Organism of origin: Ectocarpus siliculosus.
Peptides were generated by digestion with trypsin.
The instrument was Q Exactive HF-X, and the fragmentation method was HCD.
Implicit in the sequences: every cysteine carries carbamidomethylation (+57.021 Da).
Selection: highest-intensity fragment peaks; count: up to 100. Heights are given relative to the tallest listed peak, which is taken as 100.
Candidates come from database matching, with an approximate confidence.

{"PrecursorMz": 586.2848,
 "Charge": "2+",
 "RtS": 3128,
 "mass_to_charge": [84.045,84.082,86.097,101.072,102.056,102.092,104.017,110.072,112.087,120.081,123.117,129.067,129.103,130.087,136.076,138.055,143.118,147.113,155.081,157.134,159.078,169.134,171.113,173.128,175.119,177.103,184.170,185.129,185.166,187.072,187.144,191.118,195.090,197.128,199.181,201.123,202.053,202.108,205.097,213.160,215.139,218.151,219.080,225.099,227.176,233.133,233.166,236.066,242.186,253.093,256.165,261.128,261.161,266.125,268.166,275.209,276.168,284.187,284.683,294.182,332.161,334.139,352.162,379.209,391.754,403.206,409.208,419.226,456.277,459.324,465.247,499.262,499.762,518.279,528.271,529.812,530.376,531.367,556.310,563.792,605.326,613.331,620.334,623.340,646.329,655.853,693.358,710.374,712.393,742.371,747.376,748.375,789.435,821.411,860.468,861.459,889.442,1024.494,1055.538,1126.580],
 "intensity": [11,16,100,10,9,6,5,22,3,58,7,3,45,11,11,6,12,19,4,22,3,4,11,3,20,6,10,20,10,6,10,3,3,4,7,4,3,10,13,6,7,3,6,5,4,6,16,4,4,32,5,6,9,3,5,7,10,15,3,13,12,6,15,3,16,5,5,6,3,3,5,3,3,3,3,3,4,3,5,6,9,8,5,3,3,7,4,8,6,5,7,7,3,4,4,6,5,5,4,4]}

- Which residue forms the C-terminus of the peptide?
  K (lysine).

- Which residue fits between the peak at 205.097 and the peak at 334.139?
  Spacing 129.042 -> glutamate (E), residue mass 129.043.

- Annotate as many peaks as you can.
  * 147.113 = y1 +K
* 294.182 = y2 +F
* 409.208 = y3 +D
* 623.340 = y5 +TL
* 710.374 = y6 +S
* 1024.494 = y9 +GEQ
* 205.097 = b2 +FG
* 334.139 = b3 +E
* 129.103 = y1-H2O
* 130.087 = y1-NH3
* 276.168 = y2-H2O
* 605.326 = y5-H2O
* 821.411 = y7-NH3
* 177.103 = a2
* 84.045 = imm. E-H2O
* 84.082 = imm. K-NH3
* 86.097 = imm. L/I
* 101.072 = imm. Q
* 102.056 = imm. E
* 120.081 = imm. F

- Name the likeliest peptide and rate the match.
  FGEQSTLDFK 99%

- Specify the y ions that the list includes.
  y1, y2, y3, y5, y6 and y9.

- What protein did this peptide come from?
  FKBP-type peptidyl-prolyl cis-trans isomerase (Esi_0048_0110, D7G2Q9), residues 210 to 219.

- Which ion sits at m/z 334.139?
  The peak at m/z 334.139 is the ion b3, which here means the first 3 residues (FGE), charge 1+.